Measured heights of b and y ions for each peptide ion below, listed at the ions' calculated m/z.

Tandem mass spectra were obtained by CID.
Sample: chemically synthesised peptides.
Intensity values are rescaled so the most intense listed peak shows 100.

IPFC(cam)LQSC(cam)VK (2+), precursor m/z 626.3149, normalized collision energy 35
(211.144,2) b2, (358.213,2) b3, (406.212,2) y3, (493.244,6) y4, (518.243,3) b4, (521.246,7) y8++, (569.773,100) y9++, (734.387,10) y6
(759.386,3) b6, (894.417,14) y7, (1006.448,2) b8, (1041.486,17) y8, (1105.517,4) b9, (1138.538,4) y9

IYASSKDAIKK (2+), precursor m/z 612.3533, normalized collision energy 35
(275.208,13) y2, (277.155,39) b2, (348.192,13) b3, (388.292,3) y3, (395.245,2) y7++, (418.711,2) b8++, (435.224,4) b4, (438.761,15) y8++
(459.329,34) y4, (474.280,85) y9++, (475.253,2) b9++, (522.256,3) b5, (539.301,6) b10++, (555.811,99) y10++, (574.356,21) y5, (650.351,7) b6
(702.451,13) y6, (765.378,29) b7, (789.483,24) y7, (836.415,18) b8, (876.515,50) y8, (947.552,100) y9, (949.499,64) b9, (1077.594,35) b10
(1110.615,4) y10

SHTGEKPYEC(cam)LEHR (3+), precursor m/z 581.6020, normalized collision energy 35
(175.119,3) y1, (225.098,24) b2, (312.178,15) y2, (326.146,5) b3, (357.671,1) y5++, (441.220,5) y3, (503.724,1) y7++, (512.210,3) b5
(515.235,2) b9++, (552.251,16) y8++, (554.305,6) y4, (616.298,10) y9++, (640.305,2) b6, (651.793,1) b11++, (680.819,2) y10++, (709.330,88) y11++
(714.335,8) y5, (716.314,8) b12++, (759.854,100) y12++, (784.844,6) b13++, (843.378,3) y6, (1006.441,2) y7, (1103.494,8) y8

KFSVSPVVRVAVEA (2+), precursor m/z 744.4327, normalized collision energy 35
(276.171,7) b2, (318.166,2) y3, (363.203,4) b3, (373.216,1) b7++, (389.203,1) y4, (462.271,9) b4, (470.285,2) y9++, (488.271,2) y5
(500.801,2) b9++, (513.801,4) y10++, (549.303,12) b5, (550.335,6) b10++, (563.335,3) y11++, (585.853,23) b11++, (606.851,1) y12++, (635.388,44) b12++
(644.373,18) y6, (646.356,3) b6, (680.385,7) y13++, (699.909,100) b13++, (842.509,3) y8, (844.493,7) b8, (939.562,86) y9, (1000.594,4) b9
(1026.594,69) y10, (1099.662,3) b10, (1125.663,13) y11, (1170.699,6) b11, (1212.695,45) y12, (1269.768,6) b12, (1359.763,32) y13

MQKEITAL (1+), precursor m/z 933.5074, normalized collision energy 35
(260.106,1) b2, (388.201,4) b3, (517.244,24) b4, (546.313,2) y5, (630.328,56) b5, (674.408,22) y6, (731.376,30) b6, (802.413,100) b7